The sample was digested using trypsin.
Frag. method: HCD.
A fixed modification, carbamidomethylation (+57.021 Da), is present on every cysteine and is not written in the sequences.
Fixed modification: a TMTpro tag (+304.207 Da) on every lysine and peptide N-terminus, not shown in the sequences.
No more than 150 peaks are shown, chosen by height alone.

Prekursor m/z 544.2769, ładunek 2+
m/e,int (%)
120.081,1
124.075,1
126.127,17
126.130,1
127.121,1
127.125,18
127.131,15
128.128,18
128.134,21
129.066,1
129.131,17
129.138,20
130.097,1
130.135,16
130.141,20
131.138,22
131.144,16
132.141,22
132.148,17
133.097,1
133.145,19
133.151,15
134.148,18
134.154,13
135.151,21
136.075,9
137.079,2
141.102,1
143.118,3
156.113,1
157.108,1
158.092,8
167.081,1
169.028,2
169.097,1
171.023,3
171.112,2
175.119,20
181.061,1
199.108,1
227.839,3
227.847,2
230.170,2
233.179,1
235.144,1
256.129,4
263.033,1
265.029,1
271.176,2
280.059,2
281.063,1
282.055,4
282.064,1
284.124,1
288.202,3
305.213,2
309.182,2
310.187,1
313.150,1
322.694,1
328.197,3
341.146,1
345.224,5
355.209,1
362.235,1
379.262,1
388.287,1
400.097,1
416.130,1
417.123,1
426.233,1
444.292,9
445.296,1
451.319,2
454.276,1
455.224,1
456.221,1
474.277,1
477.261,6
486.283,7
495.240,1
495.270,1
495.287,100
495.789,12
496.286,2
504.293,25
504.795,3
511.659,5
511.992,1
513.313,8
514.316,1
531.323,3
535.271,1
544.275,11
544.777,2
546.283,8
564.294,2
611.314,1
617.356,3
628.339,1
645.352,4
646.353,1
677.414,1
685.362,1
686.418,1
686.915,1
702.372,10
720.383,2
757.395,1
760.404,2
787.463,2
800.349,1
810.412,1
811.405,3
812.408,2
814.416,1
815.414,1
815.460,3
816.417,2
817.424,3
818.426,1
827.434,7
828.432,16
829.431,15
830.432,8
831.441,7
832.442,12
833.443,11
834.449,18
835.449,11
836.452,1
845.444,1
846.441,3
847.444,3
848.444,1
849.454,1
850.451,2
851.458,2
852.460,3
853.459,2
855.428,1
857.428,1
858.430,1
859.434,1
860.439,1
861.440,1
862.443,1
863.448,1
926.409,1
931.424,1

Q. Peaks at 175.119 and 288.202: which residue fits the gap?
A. Observed difference: 113.083. Matching residue: leucine or isoleucine (L/I). Residue mass: 113.084.

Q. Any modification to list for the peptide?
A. Yes, the peptide bears phosphorylation on S3.

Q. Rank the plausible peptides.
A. GDS(ph)VGLR
Confidence: near certain, 99%
Competing matches: none close

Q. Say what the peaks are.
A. 175.119: y1; 288.202: y2; 345.224: y3; 444.292: y4; 362.235: b1; 477.261: b2; 800.349: b5; 157.108: y1-H2O; 158.092: y1-NH3; 271.176: y2-NH3; 328.197: y3-NH3; 513.313: y5-H3PO4; 628.339: y6-H3PO4; 546.283: b3-H3PO4; 645.352: b4-H3PO4; 702.372: b5-H3PO4; 815.460: b6-H3PO4; 495.287: precursor-H3PO4 2+; 535.271: precursor-H2O 2+; 544.275: precursor 2+; 143.118: internal-GL-CO; 171.112: internal-GL; 305.213: cleaved tag; 126.127: reporter; 126.130: reporter; 127.121: reporter; 127.125: reporter; 127.131: reporter; 128.128: reporter; 128.134: reporter; 129.131: reporter; 129.138: reporter; 130.135: reporter; 130.141: reporter; 131.138: reporter; 131.144: reporter; 132.141: reporter; 132.148: reporter; 133.145: reporter; 133.151: reporter; 134.148: reporter; 134.154: reporter; 135.151: reporter; 445.296: y4 M+1; 495.789: precursor-H3PO4 2+ M+1; 496.286: precursor-H3PO4 2+ M+2; 514.316: y5-H3PO4 M+1; 544.777: precursor 2+ M+1; 646.353: b4-H3PO4 M+1

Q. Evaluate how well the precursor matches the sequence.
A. m/z (calc) = 544.2770; error = -0.3 ppm.

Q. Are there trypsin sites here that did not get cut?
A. Count: 0.

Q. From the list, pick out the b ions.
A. b1, b2 and b5.